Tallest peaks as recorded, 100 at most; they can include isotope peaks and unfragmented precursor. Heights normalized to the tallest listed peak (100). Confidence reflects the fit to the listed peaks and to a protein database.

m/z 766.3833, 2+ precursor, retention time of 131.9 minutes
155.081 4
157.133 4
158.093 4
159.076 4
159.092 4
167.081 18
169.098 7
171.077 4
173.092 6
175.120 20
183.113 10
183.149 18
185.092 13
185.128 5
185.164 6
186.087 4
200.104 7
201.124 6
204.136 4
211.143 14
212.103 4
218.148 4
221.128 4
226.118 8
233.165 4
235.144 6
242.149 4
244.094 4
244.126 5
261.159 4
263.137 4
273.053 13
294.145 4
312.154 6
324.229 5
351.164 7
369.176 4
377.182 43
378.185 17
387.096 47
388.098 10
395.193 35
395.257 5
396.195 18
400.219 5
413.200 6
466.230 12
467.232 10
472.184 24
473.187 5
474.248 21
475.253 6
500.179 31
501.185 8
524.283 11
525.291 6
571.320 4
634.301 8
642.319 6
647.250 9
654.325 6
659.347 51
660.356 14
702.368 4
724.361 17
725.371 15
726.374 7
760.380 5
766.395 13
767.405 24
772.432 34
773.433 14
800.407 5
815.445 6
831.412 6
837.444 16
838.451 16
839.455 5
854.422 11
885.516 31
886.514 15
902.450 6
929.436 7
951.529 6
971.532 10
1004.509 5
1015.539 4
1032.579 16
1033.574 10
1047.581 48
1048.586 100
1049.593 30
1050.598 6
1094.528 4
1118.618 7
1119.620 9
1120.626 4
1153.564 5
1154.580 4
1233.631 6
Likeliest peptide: C(pyrocam)ENLFILPASQTR (0.75)
Observed mass: 1530.752 Da
Peak annotations:
  175.120 y1 +R
  659.347 y6
  772.432 y7 +L
  885.516 y8 +I
  1032.579 y9 +F
  273.053 b2 +C(pyrocam)E
  387.096 b3 +N
  500.179 b4 +L
  647.250 b5 +F
  158.093 y1-NH3
  642.319 y6-NH3
  472.184 a4
  324.229 int ILP
  388.098 b3 isotope
  473.187 a4 isotope
  501.185 b4 isotope
  660.356 y6 isotope
  773.433 y7 isotope
  886.514 y8 isotope
  1033.574 y9 isotope

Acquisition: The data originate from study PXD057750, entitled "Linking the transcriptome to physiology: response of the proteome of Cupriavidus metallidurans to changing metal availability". Source species: Cupriavidus metallidurans CH34. Recorded for this sample: medium: Tris-buffered mineral salt medium with sodium gluconate. Proteolysis was carried out with trypsin. Spectra from Orbitrap Exploris 480, fragmentation method HCD.